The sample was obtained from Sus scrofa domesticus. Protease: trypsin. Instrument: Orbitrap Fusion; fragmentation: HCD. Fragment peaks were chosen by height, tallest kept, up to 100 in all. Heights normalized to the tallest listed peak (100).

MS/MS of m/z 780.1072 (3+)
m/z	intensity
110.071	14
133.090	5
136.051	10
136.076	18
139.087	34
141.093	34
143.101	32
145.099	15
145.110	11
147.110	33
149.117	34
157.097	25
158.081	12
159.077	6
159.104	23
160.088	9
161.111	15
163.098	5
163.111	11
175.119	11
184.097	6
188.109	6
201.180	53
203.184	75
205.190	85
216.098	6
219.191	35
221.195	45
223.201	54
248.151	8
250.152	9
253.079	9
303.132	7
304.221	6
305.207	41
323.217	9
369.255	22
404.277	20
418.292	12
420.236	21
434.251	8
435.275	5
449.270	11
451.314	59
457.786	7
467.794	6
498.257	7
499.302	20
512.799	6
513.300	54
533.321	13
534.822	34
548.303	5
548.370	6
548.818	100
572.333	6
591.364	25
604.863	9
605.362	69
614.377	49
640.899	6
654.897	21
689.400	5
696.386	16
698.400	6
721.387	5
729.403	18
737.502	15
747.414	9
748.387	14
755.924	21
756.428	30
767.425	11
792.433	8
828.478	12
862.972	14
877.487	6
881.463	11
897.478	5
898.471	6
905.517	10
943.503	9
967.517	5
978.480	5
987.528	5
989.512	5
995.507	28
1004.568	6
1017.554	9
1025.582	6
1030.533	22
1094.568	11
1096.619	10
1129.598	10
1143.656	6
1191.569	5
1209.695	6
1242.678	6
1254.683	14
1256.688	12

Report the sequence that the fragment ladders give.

The precursor ion (m/z 780.1072, charge 3+) has a neutral mass of 2337.300 Da.

Beginning at water plus a proton (19.018), read the y ions from the C-terminus:
y1 451.314: +432.296 = K(+304.21)
y2 614.377: +163.063 = Y
y3 729.403: +115.026 = D
y4 828.478: +99.075 = V
y5 943.503: +115.025 = D
y6 1030.533: +87.030 = S
y7 1129.598: +99.065 = V
y8 1242.678: +113.080 = L/I
From: last y ion; to: whole peptide (MH+); difference: 1095.63 = a stretch that the mass alone does not identify

Beginning at a proton (1.007), read the b ions from the N-terminus:
b1 737.502: +736.495 = K(+304.21) with the terminal +304.21
b3 1025.582: +288.080 = perhaps C(+57.02) + Q (order unknown)
b4 1096.619: +71.037 = A
b5 1209.695: +113.076 = L/I

These singly charged ions give only part of the sequence: (+304.21)-K(+304.21)<288.080>ALVSDVDYK(+304.21). Mass does not tell L from I, so L stands for either.

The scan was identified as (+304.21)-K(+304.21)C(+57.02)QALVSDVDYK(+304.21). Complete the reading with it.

288.080: C(+57.02)Q, 288.089 by calculation
Total: 2337.313 Da calculated, 2337.300 Da from the precursor.

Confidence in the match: 0.99
Labelled peaks: y1 451.314 | y2 614.377 | y3 729.403 | y4 828.478 | y5 943.503 | y6 1030.533 | y7 1129.598 | y8 1242.678 | y10++ 721.387 | b1 737.502 | b1++ 369.255 | b2++ 449.270 | b3 1025.582 | b3++ 513.300 | b4 1096.619 | b4++ 548.818 | b5 1209.695 | b5++ 605.362 | b6++ 654.897 | b7++ 698.400 | b8++ 755.924 | b10++ 862.972 | b7-H2O++ 689.400 | b8-NH3++ 747.414 | imm Y 136.076 | b8++ isotope 756.428